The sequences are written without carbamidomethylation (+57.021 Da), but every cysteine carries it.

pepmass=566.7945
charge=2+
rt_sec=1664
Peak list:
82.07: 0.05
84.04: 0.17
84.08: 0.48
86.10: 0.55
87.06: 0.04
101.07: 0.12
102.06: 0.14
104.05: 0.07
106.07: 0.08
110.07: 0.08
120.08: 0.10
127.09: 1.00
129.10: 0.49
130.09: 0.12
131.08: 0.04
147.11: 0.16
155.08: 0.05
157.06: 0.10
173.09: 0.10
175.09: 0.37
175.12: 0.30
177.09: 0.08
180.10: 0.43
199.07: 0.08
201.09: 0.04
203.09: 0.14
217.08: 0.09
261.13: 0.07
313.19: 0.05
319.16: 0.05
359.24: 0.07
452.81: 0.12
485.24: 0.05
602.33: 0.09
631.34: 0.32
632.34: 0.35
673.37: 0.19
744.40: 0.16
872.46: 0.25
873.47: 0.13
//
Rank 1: LM[Oxidation]QAAAEGAVR
Estimated confidence: confident, 99%
Modifications: oxidation on M2
Theoretical neutral mass: 1131.5706 Da
Bonds covered: 5 of 10
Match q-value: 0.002
Observed mass: 1131.574 Da
Order not fixed by the main ion series: L1-M2, A6-V10
Fragment assignments: L/I immonium at 86.10 | y1 at 175.12 | y9 at 872.46 | y7 at 673.37 | E-18 immonium at 84.04 | y8 at 744.40 | E immonium at 102.06 | Q immonium at 101.07 | y6 at 602.33 | b2 at 261.13 | M immonium at 104.05

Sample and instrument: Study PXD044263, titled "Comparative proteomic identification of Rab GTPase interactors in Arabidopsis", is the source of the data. Source species: Arabidopsis thaliana. Sample conditions: strain: Col-0; material: roots; treatment: naphthyl acetic acid; dose: 5 µM; time: 3 days after treatment (17 days growth); medium: 0.3x Murashige and Skoog, 1% sucrose, liquid; extract: anti-GFP co-immunoprecipitation of crosslinked microsomes. Protease for the digest: trypsin. Acquisition was done on Q Exactive.